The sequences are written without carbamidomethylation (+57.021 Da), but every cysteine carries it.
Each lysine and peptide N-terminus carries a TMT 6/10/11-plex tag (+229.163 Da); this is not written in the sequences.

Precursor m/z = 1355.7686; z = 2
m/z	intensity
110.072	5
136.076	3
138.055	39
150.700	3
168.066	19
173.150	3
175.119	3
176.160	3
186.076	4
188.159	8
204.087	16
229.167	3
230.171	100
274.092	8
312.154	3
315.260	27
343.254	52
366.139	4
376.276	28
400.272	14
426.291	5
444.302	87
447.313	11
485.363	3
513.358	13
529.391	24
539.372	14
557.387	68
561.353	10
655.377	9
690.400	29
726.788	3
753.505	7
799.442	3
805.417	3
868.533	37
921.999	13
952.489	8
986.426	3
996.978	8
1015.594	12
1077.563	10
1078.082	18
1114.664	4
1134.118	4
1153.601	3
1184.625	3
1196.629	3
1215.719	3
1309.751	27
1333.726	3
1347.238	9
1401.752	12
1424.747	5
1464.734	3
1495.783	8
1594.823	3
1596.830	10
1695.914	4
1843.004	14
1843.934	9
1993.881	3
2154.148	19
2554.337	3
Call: ITLPVDFVTADKFDENAK - 99%
Modified residues: only the fixed ones | Molecular formula: C116[13C]12H203N24[15N]3O36 | Theoretical neutral mass: 2709.5198 Da | Precursor mass error: +1.1 ppm | Intensity explained: 71% | Bond coverage: 15 of 17 | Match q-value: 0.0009 | Measured neutral mass: 2709.523 Da | Residues whose order the peaks leave open: P4-V5, A10-D11
Peaks accounted for: intact tag 230.171, internal-PVD 312.154, a1 315.260, b1 343.254, y1 376.276, b2-H2O 426.291, b2 444.302, y2 447.313, a3 529.391, b3-H2O 539.372, b3 557.387, y3 561.353, y4 690.400, b5 753.505, y5 805.417, b6 868.533, y12(2+) 921.999, y6 952.489, b7 1015.594, y15(2+) 1077.563, b8 1114.664, y16(2+) 1134.118, y17(2+) 1184.625, b9 1215.719, y7 1309.751, precursor-NH3(2+) 1347.238, y11 1695.914, y12 1843.004, y15 2154.148

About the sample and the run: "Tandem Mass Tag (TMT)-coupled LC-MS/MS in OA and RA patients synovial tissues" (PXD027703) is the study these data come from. The sample originates from Homo sapiens. Sample conditions: run type: fraction series; material: synovial tissue; mixed groups: rheumatoid arthritis pools and osteoarthritis pools; extract: high pH reversed-phase peptide fraction. enzyme=trypsin. Instrument: Q Exactive; fragmentation: HCD.